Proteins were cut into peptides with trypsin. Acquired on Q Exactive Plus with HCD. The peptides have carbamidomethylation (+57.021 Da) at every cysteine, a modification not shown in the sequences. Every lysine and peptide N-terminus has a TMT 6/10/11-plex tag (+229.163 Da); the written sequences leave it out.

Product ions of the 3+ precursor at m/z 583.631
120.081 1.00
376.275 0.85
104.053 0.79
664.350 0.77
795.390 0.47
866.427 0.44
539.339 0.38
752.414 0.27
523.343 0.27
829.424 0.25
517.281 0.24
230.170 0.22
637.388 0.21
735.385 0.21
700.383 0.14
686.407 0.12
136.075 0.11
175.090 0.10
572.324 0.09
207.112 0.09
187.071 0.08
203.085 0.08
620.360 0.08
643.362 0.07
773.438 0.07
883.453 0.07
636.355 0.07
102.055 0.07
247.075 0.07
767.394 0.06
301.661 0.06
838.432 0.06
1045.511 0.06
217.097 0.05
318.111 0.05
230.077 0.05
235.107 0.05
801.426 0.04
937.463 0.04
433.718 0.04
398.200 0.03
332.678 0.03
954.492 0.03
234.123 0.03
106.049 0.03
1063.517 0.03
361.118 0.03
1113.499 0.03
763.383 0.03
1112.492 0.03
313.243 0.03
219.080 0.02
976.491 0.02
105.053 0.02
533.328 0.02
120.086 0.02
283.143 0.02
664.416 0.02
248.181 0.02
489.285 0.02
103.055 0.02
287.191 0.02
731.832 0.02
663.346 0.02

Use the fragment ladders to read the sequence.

The precursor at m/z 583.631, charge 3+, has a neutral mass of 1747.871 Da.

The y ladder begins at 19.018 (water plus a proton) and is read from the C-terminus:
y1 376.275: +357.257 = K(+229.16)
y2 523.343: +147.068 = F
y3 637.388: +114.045 = N
y4 752.414: +115.026 = D
y5 883.453: +131.039 = M
y6 954.492: +71.039 = A
Subtract the last y ion from the whole peptide (MH+): 794.39 = a stretch that the mass alone does not identify

b ladder (N-terminus first), start = proton (1.007):
b1 287.191: +286.184 = G with the terminal +229.16
b3 517.281: +230.090 = a gap, perhaps E + T, or M + V
b4 664.350: +147.069 = F
b5 795.390: +131.040 = M
b6 866.427: +71.037 = A
b8 1112.492: +246.065 = a gap, perhaps D + M
From the last b ion up to MH+ less water: 618.38 = a stretch that the mass alone does not identify

The steps fix G[230.090]FMAMDNFK, where a mass stands for residues that they leave open.

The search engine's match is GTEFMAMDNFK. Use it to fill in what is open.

230.090 = TE (calculated 230.090)
Total: 1747.868 Da calculated, 1747.871 Da from the precursor.

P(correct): 0.99
Peaks accounted for: Imm-F = 120.08, y_1 = 376.28, Imm-M = 104.05, b_4 = 664.35, b_5 = 795.39, b_6 = 866.43, y_4 = 752.41, y_2 = 523.34, b_3 = 517.28, cleaved tag = 230.17, y_3 = 637.39, y_4-NH3 = 735.39, internal-MA-CO = 175.09, internal-MA = 203.09, y_3-NH3 = 620.36, y_5 = 883.45, a_4 = 636.36, Imm-E = 102.06, internal-MD = 247.08, a_5 = 767.39, a_6 = 838.43, internal-AMD = 318.11, internal-DN = 230.08, y_6-NH3 = 937.46, y_5-NH3++ = 433.72, y_6 = 954.49, internal-MDN = 361.12, b_8 isotope = 1113.50, b_8 = 1112.49, internal-MD-CO = 219.08, a_3 = 489.29, b_1 = 287.19
Likely interfering peptide: INDAGEFSFYK/3 at m/z 583.65, with y_2 = 539.34, b_3 = 572.32, b_4 = 643.36, y_3 = 686.41, b_5 = 700.38, y_4 = 773.44, b_6 = 829.42, b_7 = 976.49, b_8 = 1063.52